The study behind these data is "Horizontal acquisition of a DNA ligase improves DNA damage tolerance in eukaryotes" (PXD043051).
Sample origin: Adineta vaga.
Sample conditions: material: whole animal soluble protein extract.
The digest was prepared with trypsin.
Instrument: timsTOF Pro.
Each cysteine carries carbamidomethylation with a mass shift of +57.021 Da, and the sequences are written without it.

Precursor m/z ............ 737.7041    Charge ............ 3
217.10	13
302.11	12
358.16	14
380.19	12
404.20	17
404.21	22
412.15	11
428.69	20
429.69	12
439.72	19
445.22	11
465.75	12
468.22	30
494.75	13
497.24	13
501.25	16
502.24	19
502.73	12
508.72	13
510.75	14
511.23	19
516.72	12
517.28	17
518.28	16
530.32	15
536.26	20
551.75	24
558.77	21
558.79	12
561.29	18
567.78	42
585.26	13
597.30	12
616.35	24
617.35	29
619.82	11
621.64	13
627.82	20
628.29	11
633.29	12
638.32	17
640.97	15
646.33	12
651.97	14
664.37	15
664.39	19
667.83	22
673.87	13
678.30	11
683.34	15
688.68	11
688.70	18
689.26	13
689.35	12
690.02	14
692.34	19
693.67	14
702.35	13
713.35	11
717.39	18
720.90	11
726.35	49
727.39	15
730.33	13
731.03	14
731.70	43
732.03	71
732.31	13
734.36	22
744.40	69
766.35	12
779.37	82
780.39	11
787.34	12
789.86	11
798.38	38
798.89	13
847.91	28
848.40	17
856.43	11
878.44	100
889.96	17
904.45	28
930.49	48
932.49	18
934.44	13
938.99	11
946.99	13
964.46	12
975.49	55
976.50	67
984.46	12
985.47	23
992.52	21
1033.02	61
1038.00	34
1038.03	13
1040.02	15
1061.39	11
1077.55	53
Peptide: FNGGGHLNHSIFWQVLCPK
Certainty: 0.99
Mods: only the fixed ones | Molecular formula: C102H147N29O25S | Calculated mass: 2210.0844 Da | Mass error: +2.8 ppm | Matched intensity: 40% | Bonds covered: 14 of 18 | Measured neutral mass: 2210.090 Da | Residues the ladder does not order: H6-L7, N8-H9, P18-K19
Explained peaks: 779.37 is b8-18, 732.03 is prec-17^3, 744.40 is y6, 975.49 is y17^2, 1077.55 is y8, 930.49 is y7, 731.70 is prec-18^3, 567.78 is b11^2, 798.38 is b14^2, 904.45 is b16^2, 847.91 is b15^2, 616.35 is y5, 734.36 is b13^2, 558.77 is b11-18^2, 511.23 is b10^2, 502.24 is b10-18^2, 404.20 is y3, 517.28 is y4, 889.96 is y14^2, 501.25 is internal QVLC, 727.39 is y6-17, 683.34 is b7, 934.44 is b9, 946.99 is y16^2, 984.46 is b17^2, 302.11 is b3-17, 465.75 is y7^2, 502.73 is b10-17^2, 688.68 is y18^3, 789.86 is b14-17^2